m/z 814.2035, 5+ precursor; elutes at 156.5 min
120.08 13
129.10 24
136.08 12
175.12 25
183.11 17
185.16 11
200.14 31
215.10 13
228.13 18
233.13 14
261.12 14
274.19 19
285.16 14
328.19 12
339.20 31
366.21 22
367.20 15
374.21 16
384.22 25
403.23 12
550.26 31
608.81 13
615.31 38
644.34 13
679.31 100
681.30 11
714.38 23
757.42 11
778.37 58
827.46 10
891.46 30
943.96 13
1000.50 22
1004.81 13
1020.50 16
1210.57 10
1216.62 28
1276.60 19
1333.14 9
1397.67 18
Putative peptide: QVGVPYIVVFLNKEDQLDDEDKEEMLELVEM[Oxidation]EVR
Conf.: probable, 90%
Monoisotopic mass: 4065.9803 Da
Error: +0.2 ppm
Matched intensity: 69%
Bond coverage: 13 of 33
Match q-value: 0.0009
Measured neutral mass: 4065.981 Da
Assignments: y1 at 175.12 | y2 at 274.19 | y3 at 403.23 | y4 at 550.26 | y5 at 679.31 | y6 at 778.37 | y7 at 891.46 | y8 at 1020.50 | b2 at 228.13 | b3 at 285.16 | b4 at 384.22 | b6 at 644.34 | b7 at 757.42 | y5-CH4SO at 615.31 | y6-CH4SO at 714.38 | y7-CH4SO at 827.46 | b4-H2O at 366.21 | b4-NH3 at 367.20 | a2 at 200.14 | internal PY-CO at 233.13 | internal PY at 261.12 | internal PYI at 374.21 | F immonium at 120.08 | Y immonium at 136.08

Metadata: Sample details: organism: microbial mat metagenome (Epsilon- and Gammaproteobacteria); material: filamentous microbial biofilm; setting: shallow-water marine gas vent, about 3 m depth; extract: total protein, Laemmli buffer and urea, in-gel trypsin digest; method: label-free nanoLC-MS/MS, C18, Q Exactive HF, data-dependent acquisition. The sample was digested using trypsin.